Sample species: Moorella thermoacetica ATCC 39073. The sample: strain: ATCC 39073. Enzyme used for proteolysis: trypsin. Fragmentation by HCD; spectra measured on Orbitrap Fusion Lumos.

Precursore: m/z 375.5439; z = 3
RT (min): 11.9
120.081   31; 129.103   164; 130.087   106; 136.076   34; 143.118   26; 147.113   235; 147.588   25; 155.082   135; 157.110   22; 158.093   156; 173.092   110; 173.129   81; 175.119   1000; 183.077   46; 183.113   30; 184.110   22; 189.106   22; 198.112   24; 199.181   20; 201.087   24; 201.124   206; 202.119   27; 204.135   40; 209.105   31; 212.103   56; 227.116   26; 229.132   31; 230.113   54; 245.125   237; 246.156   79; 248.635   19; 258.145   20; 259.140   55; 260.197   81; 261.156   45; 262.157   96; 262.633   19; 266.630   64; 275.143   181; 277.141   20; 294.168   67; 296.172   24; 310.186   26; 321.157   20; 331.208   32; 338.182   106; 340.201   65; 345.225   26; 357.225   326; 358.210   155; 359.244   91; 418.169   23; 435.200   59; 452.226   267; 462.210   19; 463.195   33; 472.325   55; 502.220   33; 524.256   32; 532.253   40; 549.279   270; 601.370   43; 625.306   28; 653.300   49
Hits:
- RHTEELIAR - high, 99%
Modified residues: none; Formula: C47H81N17O15; Mass error: +0.1 ppm; Intensity explained: 32%; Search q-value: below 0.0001; Precursor neutral mass: 1123.610 Da; Order not shown by the fragments: R1-H2
Fragment ions: 147.588: b2++, 157.110: y1-H2O, 158.093: y1-NH3, 175.119: y1, 189.106: b3-H2O++, 198.112: b3++, 229.132: y2-NH3, 246.156: y2, 262.633: b4++, 277.141: b2-NH3, 294.168: b2, 359.244: y3, 472.325: y4, 524.256: b4, 601.370: y5, 625.306: a5, 653.300: b5